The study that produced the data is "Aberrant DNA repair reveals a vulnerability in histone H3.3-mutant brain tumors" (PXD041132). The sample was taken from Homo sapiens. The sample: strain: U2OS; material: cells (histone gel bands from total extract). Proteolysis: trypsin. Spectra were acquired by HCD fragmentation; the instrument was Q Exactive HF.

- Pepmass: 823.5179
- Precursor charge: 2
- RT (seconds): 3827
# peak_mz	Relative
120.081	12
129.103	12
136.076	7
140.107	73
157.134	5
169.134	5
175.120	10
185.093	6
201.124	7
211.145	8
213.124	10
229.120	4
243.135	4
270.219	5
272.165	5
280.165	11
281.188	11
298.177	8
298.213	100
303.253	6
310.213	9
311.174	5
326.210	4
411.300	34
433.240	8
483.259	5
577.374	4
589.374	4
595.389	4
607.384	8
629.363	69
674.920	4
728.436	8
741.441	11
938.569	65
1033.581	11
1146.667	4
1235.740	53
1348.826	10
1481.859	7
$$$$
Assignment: LK[Propionyl]LPSIPLVPVSAQK
Estimated probability: 90%
Precursor mass error: +2.1 ppm
Intensity explained: 70%
Bond coverage: 7 of 14
From protein: Mitochondrial import receptor subunit TOM34 (TOMM34, Q15785)
Protein's organism: Homo sapiens
Explained peaks: 298.213 b2; 629.363 y6; 938.569 y9; 1235.740 y12; 411.300 b3; 129.103 y1-H2O; 280.165 internal LPS-H2O; 281.188 b2-NH3; 1348.826 y13; 310.213 internal PLV; 728.436 y7; 607.384 internal PSIPLV; 433.240 y4; 298.177 internal LPS; 211.145 internal LP; 201.124 internal SI; 185.093 internal PS; 270.219 a2; 483.259 internal PVSAQ; 674.920 y13(2+); 577.374 b5-H2O; 595.389 b5